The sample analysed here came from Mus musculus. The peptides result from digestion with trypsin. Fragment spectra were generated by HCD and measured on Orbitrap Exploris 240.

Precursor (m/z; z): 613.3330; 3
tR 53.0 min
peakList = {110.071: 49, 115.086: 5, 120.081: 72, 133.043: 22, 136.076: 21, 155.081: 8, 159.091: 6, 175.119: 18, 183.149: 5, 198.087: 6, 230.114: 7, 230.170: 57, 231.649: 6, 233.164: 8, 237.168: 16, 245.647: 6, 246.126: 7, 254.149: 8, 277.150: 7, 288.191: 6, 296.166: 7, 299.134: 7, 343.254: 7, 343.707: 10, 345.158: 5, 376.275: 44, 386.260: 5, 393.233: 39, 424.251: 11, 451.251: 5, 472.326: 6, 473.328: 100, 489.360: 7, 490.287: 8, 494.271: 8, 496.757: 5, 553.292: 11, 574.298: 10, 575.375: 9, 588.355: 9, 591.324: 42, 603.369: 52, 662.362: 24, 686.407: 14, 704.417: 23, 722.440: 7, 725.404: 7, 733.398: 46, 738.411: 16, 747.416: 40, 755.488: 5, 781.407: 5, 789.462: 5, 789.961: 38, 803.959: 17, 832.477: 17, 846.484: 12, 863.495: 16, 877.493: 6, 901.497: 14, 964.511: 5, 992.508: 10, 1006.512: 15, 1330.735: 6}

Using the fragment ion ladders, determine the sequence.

Precursor: m/z 613.3330; charge: 3+; neutral mass: 1836.977 Da.

The y ladder begins at 19.018 (water plus a proton) and is read from the C-terminus:
y1 175.119: +156.101 = R
y? 494.271: +319.152 = a gap, perhaps R + Y
y? 591.324: +97.053 = P
y? 662.362: +71.038 = A
y? 733.398: +71.036 = A
y? 846.484: +113.086 = L/I
y? 1006.512: +160.028 = C(+57.02)
Step from the last y ion to MH+: 831.47 = unidentified residues

b ladder from the N-terminus, baseline proton = 1.007:
b1 393.233: +392.226 = Y with the terminal +229.16
b2 490.287: +97.054 = P
b3 603.369: +113.082 = L/I
b4 704.417: +101.048 = T
b5 832.477: +128.060 = Q
b6 992.508: +160.031 = C(+57.02)

What the steps support is [TMT6plex]-YPLTQC[Carbamidomethyl]LAAP[gap 319.152]R; they leave the rest open. L = Leu or Ile.

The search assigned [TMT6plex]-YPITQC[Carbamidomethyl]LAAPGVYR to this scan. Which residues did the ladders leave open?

GVY accounts for the 319.152 gap (calc. 319.153).
Total: 1836.976 Da calculated, 1836.977 Da from the precursor.

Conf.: 99%
Matched peaks: 175.119 y1+, 494.271 y4+, 591.324 y5+, 296.166 y5++, 662.362 y6+, 733.398 y7+, 846.484 y8+, 1006.512 y9+, 393.233 b1+, 490.287 b2+, 603.369 b3+, 704.417 b4+, 832.477 b5+, 992.508 b6+, 574.298 y5-NH3+, 686.407 b4-H2O+, 575.375 a3+, 964.511 a6+, 254.149 internal PGV, 345.158 internal C[Carbamidomethyl]LA, 133.043 imm. C(cam), 136.076 imm. Y, 230.170 cleaved tag